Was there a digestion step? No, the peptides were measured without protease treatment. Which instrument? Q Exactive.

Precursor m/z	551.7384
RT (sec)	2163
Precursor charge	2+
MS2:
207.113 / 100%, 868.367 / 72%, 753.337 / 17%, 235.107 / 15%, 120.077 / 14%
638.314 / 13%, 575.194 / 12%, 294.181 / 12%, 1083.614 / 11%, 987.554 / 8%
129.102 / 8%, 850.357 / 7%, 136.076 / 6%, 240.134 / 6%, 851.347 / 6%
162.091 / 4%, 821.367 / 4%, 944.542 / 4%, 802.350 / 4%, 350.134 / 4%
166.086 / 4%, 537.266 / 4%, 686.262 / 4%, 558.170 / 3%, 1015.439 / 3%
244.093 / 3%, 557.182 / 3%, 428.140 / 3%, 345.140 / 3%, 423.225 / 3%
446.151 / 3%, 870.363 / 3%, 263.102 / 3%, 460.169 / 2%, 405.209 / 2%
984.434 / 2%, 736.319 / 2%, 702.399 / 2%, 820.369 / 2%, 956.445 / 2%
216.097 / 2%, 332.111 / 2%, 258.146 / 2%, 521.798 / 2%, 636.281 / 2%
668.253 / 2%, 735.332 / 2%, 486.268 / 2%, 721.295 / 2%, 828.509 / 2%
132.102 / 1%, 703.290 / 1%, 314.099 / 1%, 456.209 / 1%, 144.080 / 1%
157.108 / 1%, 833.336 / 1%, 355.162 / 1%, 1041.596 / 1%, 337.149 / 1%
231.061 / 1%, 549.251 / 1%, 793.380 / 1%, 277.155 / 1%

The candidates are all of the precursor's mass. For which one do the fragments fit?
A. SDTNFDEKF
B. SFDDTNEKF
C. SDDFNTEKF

The answer is B, SFDDTNEKF.

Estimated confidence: 0.99
Identified fragments: 166.086: y1 | 207.113: a2 | 216.097: internal TN | 231.061: internal DD | 235.107: b2 | 240.134: internal EK-H2O | 244.093: internal NE | 258.146: internal EK | 263.102: internal FD | 277.155: y2-NH3 | 294.181: y2 | 314.099: internal DDT-H2O | 332.111: internal DDT | 345.140: internal TNE | 350.134: b3 | 405.209: y3-H2O | 423.225: y3 | 446.151: internal DDTN | 460.169: internal DTNE | 537.266: y4 | 638.314: y5 | 735.332: y6-H2O | 736.319: y6-NH3 | 753.337: y6 | 850.357: y7-H2O | 851.347: y7-NH3 | 868.367: y7 | 1015.439: y8